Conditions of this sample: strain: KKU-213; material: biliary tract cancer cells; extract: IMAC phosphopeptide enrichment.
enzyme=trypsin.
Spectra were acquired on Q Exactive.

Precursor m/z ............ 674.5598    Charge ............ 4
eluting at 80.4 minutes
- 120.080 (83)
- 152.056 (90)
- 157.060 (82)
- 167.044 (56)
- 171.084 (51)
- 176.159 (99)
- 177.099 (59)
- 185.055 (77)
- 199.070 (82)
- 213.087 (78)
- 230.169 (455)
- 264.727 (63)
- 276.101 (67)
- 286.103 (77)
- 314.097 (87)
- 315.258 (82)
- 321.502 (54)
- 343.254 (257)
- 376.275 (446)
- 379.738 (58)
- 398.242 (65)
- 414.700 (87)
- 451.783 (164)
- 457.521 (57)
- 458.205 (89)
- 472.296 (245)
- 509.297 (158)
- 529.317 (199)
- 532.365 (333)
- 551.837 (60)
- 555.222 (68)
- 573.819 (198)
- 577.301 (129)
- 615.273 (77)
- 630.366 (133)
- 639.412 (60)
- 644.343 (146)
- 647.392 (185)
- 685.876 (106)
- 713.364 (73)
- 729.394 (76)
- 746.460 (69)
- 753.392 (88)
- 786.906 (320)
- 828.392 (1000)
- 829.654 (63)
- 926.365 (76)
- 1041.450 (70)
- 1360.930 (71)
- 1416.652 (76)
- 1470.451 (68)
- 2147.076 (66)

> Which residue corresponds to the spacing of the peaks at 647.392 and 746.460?
The distance between the peaks is 99.068, which fits the residue mass of valine (V), 99.068.

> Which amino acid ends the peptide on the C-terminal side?
K, lysine.

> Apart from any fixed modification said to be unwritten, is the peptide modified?
Yes, the peptide carries a TMT 6/10/11-plex tag on the N-terminus, phosphorylation on S5, phosphorylation on S9 and a TMT 6/10/11-plex tag on K19.

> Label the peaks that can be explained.
y1: 376.275
y3: 532.365
y4: 647.392
y5: 746.460
y6(2+): 451.783
y7(2+): 509.297
y8(2+): 573.819
y9(2+): 630.366
b1: 343.254
b2: 472.296
b3: 529.317
b4: 644.343
b6: 926.365
y10-H2O(2+): 685.876
y11-H3PO4(2+): 729.394
y12-H3PO4(2+): 786.906
b5-H3PO4: 713.364
b6-H3PO4: 828.392
a1: 315.258
cleaved tag: 230.169

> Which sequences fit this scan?
(tmt)-LEGDS(ph)DVDS(ph)ELEDRVDGVK(tmt)
How sure: firm, 99%
Could also be: nothing close